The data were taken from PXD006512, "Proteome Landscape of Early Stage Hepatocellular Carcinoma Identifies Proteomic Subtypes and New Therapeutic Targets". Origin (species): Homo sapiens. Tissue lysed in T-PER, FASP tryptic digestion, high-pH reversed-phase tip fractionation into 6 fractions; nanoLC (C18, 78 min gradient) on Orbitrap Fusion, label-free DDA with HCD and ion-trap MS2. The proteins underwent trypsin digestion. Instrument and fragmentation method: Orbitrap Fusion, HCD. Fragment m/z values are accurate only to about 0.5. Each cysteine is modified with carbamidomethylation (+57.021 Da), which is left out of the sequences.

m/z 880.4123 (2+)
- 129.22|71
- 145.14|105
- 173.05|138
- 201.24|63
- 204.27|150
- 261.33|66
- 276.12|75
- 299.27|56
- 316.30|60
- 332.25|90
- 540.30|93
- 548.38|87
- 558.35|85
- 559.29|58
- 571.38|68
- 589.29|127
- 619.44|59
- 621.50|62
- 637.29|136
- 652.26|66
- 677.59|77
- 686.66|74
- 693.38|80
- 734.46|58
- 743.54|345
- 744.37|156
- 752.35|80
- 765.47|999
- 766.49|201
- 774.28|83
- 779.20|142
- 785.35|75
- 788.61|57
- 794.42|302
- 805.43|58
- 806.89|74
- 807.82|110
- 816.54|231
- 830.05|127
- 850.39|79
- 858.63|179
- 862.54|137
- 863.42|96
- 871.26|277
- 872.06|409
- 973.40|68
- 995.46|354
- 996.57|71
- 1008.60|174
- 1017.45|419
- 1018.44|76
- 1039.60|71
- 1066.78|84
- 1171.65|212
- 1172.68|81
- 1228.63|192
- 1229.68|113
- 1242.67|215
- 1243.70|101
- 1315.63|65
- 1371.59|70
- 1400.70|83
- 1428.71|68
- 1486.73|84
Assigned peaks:
129.22  y1-18
145.14  a2
173.05  b2
204.27  y2
332.25  y3
571.38  b6-18
589.29  b6
686.66  y12^2
734.46  b7-18
743.54  y7
744.37  y7 isotope
752.35  b7
779.20  b14^2
794.42  y14^2
830.05  y15^2
862.54  b8-18 or y8-18
871.26  precursor-18^2
1008.60  y9
1017.45  b9
1018.44  b9 isotope
1171.65  y10
1172.68  y10 isotope
1242.67  y11
1243.70  y11 isotope
1315.63  b12
1371.59  y12
1400.70  a13
1428.71  b13
1486.73  y13
Sequences that fit:
- TATDEAYKDPSNLQGK plus a sodium ion in place of a proton (+21.982 Da), site not determined (confidence 90%)
Protein match: Spectrin alpha chain, non-erythrocytic 1 (SPTAN1, Q13813)
Residues: 595-610
Protein's organism: Homo sapiens
Precursor neutral mass: 1758.810 Da